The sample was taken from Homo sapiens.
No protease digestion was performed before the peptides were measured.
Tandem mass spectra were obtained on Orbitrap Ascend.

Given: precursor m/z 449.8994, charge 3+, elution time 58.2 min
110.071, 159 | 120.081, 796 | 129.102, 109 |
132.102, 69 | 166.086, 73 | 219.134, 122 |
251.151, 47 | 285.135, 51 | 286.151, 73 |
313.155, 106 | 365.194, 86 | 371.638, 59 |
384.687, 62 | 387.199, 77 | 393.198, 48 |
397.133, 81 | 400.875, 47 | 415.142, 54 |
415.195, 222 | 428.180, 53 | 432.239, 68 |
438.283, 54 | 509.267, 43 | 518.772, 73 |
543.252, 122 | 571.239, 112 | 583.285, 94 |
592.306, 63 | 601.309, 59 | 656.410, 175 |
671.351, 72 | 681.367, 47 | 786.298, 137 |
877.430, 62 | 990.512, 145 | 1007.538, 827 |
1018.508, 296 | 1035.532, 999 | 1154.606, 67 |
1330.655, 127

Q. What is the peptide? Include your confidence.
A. REEQKNLHFF (0.99)

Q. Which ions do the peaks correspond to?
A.
110.071	H immonium
120.081	F immonium
166.086	y1
251.151	internal-LH
285.135	internal-HF
286.151	b2
313.155	y2
365.194	internal-NLH
384.687	b6-NH3++
387.199	a3
393.198	b6++
415.195	b3
509.267	b8-H2O++
543.252	b4
671.351	b5
1007.538	a8
1018.508	b8-NH3
1035.532	b8

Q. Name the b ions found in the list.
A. b2, b3, b4, b5, b6 and b8.

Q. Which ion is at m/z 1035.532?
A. m/z 1035.532 is labelled b8, which refers to the first 8 residues (REEQKNLH), charge 1+.

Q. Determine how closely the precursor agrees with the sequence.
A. Since the calculated m/z is 449.8983, the error works out to +2.4 ppm.

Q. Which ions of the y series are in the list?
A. y1 and y2.